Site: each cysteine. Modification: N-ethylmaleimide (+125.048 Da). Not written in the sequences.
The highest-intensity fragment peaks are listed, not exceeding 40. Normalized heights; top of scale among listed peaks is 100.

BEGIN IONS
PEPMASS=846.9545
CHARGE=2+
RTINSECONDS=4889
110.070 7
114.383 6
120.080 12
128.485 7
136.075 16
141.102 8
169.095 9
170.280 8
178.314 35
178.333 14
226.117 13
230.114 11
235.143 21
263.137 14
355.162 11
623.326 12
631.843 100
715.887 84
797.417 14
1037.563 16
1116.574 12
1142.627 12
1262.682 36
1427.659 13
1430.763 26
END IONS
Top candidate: VYPAPQELLMIYQK (prob. 90%)
Mods: none; Chemical formula: C80H125N17O21S; Calculated monoisotopic mass: 1691.8957 Da; Precursor error: -0.7 ppm; Cleavages seen: 4 of 13; Observed mass: 1691.894 Da; Order taken from the database: P3-A4, P5-Q6, E7-K14
Marked peaks: [(136.075, "imm. Y"), (141.102, "PA-CO internal"), (169.095, "PA internal"), (226.117, "PQ internal"), (235.143, "a2"), (263.137, "b2"), (355.162, "PQE internal"), (623.326, "y10-NH3(2+)"), (631.843, "y10(2+)"), (715.887, "y12(2+)"), (797.417, "y13(2+)"), (1037.563, "y8"), (1262.682, "y10"), (1430.763, "y12")]

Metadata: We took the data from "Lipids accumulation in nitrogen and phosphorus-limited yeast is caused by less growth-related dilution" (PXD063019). The study's record names Yarrowia lipolytica and Rhodotorula toruloides. Sample conditions: strain: IFO0880; material: cells; method: label-free data-dependent acquisition, Orbitrap Fusion Lumos. Digestion enzyme: trypsin. MS2 fragmentation method: HCD.